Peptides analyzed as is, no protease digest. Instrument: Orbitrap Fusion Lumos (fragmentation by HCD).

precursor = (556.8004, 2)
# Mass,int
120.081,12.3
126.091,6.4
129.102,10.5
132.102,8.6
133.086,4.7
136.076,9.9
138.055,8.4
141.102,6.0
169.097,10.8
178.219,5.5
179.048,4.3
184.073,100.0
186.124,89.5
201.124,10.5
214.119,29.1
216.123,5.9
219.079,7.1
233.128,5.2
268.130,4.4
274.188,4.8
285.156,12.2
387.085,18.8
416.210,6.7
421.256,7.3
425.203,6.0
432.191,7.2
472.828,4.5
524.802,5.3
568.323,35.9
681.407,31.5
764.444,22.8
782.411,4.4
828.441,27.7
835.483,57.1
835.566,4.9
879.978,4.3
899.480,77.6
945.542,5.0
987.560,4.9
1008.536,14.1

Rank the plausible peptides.
* NVAM(ox)IFFRV (very high, 99%)

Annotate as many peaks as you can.
ion	m/z
immonium F	120.081
a2	186.124
b2	214.119
internal AM(ox)	219.079
b3-NH3	268.130
y2	274.188
b3	285.156
y3	421.256
b4	432.191
parent-CH4SO++	524.802
y4	568.323
y5	681.407
y6-CH4SO	764.444
y6	828.441
y7-CH4SO	835.483
y7	899.480

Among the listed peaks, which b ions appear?
b2, b3 and b4.

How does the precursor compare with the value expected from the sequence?
The computed m/z is 556.7997; the error is therefore +1.3 ppm.

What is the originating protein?
Corticotropin-releasing factor-binding protein (CRHBP, P24387), residues 155 to 163.

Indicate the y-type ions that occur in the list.
y2, y3, y4, y5, y6 and y7.